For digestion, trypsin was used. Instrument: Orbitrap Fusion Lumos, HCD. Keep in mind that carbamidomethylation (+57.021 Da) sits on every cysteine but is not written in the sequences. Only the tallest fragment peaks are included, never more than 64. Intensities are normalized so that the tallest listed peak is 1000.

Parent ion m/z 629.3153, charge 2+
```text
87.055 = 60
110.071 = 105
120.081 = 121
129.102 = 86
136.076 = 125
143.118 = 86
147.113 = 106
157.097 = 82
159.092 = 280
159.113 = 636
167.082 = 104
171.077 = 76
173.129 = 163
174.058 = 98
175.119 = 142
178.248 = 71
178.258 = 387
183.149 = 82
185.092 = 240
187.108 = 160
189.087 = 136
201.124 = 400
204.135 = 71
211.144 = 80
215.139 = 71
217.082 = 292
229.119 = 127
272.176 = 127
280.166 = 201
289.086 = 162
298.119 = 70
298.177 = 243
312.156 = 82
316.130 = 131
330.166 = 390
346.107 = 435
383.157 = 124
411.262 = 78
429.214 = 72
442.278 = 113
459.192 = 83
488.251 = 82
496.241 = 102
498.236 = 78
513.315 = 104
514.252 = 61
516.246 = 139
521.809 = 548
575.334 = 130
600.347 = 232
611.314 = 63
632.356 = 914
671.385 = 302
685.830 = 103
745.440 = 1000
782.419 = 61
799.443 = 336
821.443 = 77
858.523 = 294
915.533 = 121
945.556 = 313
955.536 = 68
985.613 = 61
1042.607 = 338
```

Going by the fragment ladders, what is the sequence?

Converting the precursor at m/z 629.3153 (2+) to neutral mass gives 1256.616 Da.

Stepping through the y ions from the C-terminus, beginning from water plus a proton (19.018):
y1 175.119: +156.101 = R
y 442.278: +267.159 = a stretch of undetermined residues
y 513.315: +71.037 = A
y 600.347: +87.032 = S
y 671.385: +71.038 = A
y 799.443: +128.058 = Q
From the last y ion up to MH+: 458.18 = a stretch of undetermined residues

b ions in order from the N-terminus, measured from a proton (1.007):
b1 174.058: +173.051 = M with the terminal +42.01
b2 289.086: +115.028 = D
b3 346.107: +57.021 = G
b4 459.192: +113.085 = L/I

Putting the steps together: (ac)-MDGLQASA<gap 267.159>R. This is not a full sequence. Mass does not tell L from I, so L stands for either.

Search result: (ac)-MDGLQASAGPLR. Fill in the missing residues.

Gap 267.159 -> GPL (267.158)
Calculated mass 1256.618 Da; observed 1256.616 Da.

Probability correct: 0.99
Peak assignments: 174.058: b_1; 175.119: y_1; 289.086: b_2; 346.107: b_3; 442.278: y_4; 459.192: b_4; 513.315: y_5; 600.347: y_6; 671.385: y_7; 782.419: y_8-NH3; 799.443: y_8